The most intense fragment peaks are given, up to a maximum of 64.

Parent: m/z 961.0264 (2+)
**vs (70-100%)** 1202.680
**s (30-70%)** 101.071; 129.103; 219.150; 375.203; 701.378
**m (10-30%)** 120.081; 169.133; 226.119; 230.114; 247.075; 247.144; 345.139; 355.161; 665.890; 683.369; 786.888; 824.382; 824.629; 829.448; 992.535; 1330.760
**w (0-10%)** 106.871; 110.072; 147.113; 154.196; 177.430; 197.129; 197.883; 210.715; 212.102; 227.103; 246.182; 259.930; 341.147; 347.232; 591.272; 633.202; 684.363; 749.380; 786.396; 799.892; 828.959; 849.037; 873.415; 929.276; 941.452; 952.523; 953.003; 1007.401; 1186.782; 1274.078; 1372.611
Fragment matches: y(1) +K (147.11), y(2) +V (246.18), y(3) +T (347.23), y(6) +PEQ (701.38), y(8) +YK (992.54), y(10) +PI (1202.68), y(11) +K (1330.76), y(11)^2+ (665.89), b(2) +FV (247.14), b(3) +Q (375.20), b(5) +TD (591.27), y(1)-H2O (129.10), y(6)-H2O (683.37), y(6)-NH3 (684.36), y(14)-H2O^2+ (828.96), b(14)-H2O^2+ (829.45), a(2) (219.15), p-NH3^2+ (952.52), int QT-H2O (212.10), int PE (227.10), int QT (230.11), int QTD (345.14), int PEQ (355.16), imm. Q (101.07), imm. F (120.08)
Assignment: FVQTDKPIYKPEQTVK, probability 99%
Mass error: +1.3 ppm
Matched intensity: 70%
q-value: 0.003
Protein: Alpha-2-macroglobulin (A2M, Q7SIH1)
Taxon: Bos taurus
Precursor neutral mass: 1920.038 Da
Peptide ends: one end was not made by the enzyme

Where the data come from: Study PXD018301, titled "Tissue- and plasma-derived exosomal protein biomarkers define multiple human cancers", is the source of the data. Species in the dataset: Homo sapiens and Mus musculus. Sample details: material: exosomes from cell culture supernatant; extract: sequential ultracentrifugation, tryptic digest. Protease: trypsin. Fragmentation by HCD.